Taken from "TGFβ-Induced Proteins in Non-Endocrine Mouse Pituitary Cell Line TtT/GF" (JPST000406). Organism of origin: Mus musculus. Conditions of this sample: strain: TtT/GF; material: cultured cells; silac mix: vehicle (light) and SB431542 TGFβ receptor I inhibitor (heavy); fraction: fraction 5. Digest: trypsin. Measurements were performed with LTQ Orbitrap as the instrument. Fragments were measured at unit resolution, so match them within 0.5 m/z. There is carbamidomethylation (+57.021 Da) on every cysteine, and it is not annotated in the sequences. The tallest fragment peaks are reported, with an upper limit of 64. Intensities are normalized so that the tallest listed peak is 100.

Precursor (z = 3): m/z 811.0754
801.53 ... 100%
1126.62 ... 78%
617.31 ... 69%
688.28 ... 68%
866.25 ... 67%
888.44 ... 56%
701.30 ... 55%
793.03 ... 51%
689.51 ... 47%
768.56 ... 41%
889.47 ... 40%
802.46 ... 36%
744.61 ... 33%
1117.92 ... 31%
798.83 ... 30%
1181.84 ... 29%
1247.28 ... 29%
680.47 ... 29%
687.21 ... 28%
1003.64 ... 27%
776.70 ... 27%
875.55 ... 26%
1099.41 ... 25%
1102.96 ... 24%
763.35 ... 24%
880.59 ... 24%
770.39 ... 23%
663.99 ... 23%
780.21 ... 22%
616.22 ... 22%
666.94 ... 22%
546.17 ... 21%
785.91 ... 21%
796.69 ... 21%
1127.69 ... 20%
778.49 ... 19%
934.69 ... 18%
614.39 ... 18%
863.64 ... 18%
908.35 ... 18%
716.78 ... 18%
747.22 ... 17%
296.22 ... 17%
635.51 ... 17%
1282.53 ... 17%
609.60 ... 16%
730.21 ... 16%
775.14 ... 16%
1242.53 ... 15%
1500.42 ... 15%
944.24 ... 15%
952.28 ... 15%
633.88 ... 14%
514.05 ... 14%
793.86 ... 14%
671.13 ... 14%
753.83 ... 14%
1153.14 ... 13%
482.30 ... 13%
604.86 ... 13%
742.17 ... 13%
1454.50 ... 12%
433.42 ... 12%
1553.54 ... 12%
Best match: LSFTDHPTAEMEAISLAALHDR(+6.02)
Match confidence: confident, 99%
Modifications: a heavy SILAC label on R22; Elemental formula: C99[13C]6H165N29O35S; Mass error: +4.1 ppm; Matched intensity: 45%; Cleavages seen: 11 of 21; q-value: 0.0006; Observed mass: 2430.204 Da
Ions assigned:
- 296.22: y2
- 433.42: y3
- 546.17: y4 or b5-H2O
- 616.22: b11(2+)
- 617.31: y5
- 666.94: y12(2+)
- 680.47: b12(2+)
- 688.28: y6
- 701.30: b6
- 744.61: y20(3+)
- 763.35: b14-H2O(2+)
- 770.39: a7
- 801.53: y7
- 802.46: y7+i
- 863.64: b16-H2O(2+)
- 866.25: y16(2+)
- 888.44: y8
- 889.47: y8+i
- 908.35: b17(2+)
- 934.69: y17(2+) or b18-H2O(2+)
- 1099.41: b10